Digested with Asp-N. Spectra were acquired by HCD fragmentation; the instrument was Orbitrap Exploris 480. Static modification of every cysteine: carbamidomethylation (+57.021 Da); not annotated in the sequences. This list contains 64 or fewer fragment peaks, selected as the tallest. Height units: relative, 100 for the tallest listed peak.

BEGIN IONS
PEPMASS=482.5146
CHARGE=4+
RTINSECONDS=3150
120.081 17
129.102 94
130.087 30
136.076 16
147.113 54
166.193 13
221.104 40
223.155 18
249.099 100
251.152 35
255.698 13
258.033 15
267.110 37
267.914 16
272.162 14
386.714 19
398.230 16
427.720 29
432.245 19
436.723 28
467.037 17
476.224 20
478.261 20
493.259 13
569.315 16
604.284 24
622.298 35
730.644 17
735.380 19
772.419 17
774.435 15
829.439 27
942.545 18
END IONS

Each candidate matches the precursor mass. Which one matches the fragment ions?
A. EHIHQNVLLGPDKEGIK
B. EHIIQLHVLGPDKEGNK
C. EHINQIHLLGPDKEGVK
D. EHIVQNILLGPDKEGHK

C, sequence EHINQIHLLGPDKEGVK. Compare the matched b and y ions: 3 for A, 3 for B, 12 for C and 3 for D.

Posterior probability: 99%
Annotation:
y1-H2O	129.10
y1-NH3	130.09
y1	147.11
HI-CO internal	223.16
b2-H2O	249.10
HI internal	251.15
b2	267.11
y5-NH3^2	272.16
y7^2	386.71
y11^3	398.23
b7-H2O^2	427.72
y4	432.25
b7^2	436.72
b4-H2O	476.22
precursor-NH3^4	478.26
b8^2	493.26
b10-H2O^2	569.32
b5-H2O	604.28
b5	622.30
b6	735.38
y7	772.42
y14^2	774.44
y8	829.44